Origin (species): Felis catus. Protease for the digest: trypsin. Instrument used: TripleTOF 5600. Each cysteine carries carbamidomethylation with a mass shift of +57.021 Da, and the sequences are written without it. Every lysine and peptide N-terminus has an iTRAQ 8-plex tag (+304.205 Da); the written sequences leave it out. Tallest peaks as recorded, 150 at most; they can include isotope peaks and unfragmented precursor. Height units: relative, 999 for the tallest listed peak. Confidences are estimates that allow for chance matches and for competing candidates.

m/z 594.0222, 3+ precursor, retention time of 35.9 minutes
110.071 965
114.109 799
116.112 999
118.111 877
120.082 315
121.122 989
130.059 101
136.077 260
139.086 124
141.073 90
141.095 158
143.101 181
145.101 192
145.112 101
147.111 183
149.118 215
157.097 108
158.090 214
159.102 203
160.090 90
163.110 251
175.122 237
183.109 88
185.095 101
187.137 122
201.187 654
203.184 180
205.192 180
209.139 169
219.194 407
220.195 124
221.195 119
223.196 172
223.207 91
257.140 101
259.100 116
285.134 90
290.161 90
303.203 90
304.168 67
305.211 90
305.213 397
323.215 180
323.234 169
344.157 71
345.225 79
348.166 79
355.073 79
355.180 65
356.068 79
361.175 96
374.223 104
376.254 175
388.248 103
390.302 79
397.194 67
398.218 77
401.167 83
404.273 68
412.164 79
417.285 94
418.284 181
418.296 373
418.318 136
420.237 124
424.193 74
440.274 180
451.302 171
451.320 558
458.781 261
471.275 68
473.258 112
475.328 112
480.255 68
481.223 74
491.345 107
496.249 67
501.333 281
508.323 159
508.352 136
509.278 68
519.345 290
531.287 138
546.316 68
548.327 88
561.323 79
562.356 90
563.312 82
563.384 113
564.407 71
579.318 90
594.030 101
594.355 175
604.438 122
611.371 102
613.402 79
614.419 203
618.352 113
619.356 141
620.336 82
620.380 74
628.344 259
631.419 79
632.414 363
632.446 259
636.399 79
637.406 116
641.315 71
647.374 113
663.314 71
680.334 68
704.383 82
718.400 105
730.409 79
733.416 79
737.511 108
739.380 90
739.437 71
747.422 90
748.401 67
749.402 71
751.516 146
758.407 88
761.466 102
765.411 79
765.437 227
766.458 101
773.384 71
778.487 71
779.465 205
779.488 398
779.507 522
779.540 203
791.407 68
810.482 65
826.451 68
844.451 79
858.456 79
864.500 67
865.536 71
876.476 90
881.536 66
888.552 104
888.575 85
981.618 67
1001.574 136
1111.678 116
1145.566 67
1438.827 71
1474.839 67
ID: LTLFHVEQGK
Confidence in the match: 0.98
Other contenders: nothing close
Elemental formula: C68[13C]14H134N20[15N]2O21
Precursor error: -3.2 ppm
Intensity explained: 37%
Bond coverage: 7 of 9
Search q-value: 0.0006
Protein: Isoaspartyl peptidase/L-asparaginase (ASRGL1, A0ABI8ARW8)
Residues: 408-417
Protein's organism: Felis catus
Order taken from the database: L3-F4, Q8-G9
Labelled peaks: 110.071 immonium H; 114.109 reporter ion; 116.112 reporter ion; 118.111 reporter ion; 121.122 reporter ion; 305.213 whole tag; 374.223 y4-H2O++; 390.302 a1+; 398.218 int LFH; 418.296 b1+; 451.320 y1+; 458.781 b5++; 491.345 a2+; 501.333 b2-H2O+; 508.323 b6++; 519.345 b2+; 604.438 a3+; 614.419 b3-H2O+; 628.344 b8-NH3++; 636.399 y3+; 747.422 y4-H2O+; 748.401 y4-NH3+; 765.437 y4+; 779.488 b4+; 864.500 y5+; 1001.574 y6+